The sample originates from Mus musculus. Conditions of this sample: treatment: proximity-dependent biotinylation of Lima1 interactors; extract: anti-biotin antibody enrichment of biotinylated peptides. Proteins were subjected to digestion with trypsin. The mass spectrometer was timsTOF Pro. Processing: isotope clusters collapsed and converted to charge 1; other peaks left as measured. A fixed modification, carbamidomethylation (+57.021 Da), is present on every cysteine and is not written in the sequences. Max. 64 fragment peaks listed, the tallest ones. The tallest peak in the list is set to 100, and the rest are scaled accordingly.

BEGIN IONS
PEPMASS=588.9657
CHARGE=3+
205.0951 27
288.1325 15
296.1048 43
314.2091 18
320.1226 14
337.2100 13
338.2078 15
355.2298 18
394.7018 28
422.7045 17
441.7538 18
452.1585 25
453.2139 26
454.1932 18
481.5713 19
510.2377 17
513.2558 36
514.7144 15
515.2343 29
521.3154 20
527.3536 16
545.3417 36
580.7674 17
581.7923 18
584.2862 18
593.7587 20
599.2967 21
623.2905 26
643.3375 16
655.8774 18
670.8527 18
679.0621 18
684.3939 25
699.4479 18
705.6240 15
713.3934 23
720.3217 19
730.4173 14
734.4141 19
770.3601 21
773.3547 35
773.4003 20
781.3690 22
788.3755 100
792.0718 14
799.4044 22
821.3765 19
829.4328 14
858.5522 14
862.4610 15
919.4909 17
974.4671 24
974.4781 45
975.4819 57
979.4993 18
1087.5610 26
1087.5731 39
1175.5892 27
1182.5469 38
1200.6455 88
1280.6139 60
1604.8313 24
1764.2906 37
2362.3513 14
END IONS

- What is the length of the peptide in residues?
  A total of 14 residues.

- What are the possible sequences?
  CYQLLLSVFQHSNR
Confidence in the match: 99%

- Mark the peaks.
  788.3755 = y6, 1200.6455 = y10, 974.4781 = y8, 296.1048 = a2, 513.2558 = y4, 1087.5610 = y9, 452.1585 = b3, 770.3601 = y6-H2O, 773.4003 = b6-H2O, 314.2091 = int(LLS)

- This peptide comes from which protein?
  HEAT repeat-containing protein 5B (Heatr5b, Q8C547), residues 1903 to 1916.

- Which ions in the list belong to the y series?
  y4, y6, y8, y9 and y10.

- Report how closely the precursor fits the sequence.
  Calculated m/z 588.9665 implies an error of -1.4 ppm.